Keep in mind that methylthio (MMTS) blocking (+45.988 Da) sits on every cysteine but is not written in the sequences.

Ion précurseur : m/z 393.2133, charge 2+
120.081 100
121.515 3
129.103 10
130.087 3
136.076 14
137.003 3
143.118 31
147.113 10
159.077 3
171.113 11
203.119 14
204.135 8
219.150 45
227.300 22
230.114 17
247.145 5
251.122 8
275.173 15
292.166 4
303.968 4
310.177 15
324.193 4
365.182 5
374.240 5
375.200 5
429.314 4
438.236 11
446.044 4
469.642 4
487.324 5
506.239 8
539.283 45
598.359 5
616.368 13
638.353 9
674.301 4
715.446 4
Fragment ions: y1 (147.113) | y2 (310.177) | y4 (438.236) | y5 (539.283) | y6 (638.353) | b2 (247.145) | y1-H2O (129.103) | y1-NH3 (130.087) | y2-H2O (292.166) | a2 (219.150) | TG internal (159.077) | TGA internal (230.114) | imm(F) (120.081) | imm(Y) (136.076)
Candidates:
- FVTGAYK, high
Modifications: none
Elemental formula: C38H56N8O10

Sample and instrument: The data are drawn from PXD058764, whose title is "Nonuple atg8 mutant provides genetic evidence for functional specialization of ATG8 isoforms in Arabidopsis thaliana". The analysed material came from Arabidopsis thaliana. Sample conditions: strain: Col-0; material: seedlings, 7-day-old; extract: streptavidin pull-down of biotinylated proteins, on-bead trypsin digest. Digestion protease: trypsin. Instrument = Orbitrap Exploris 480; fragmentation = HCD.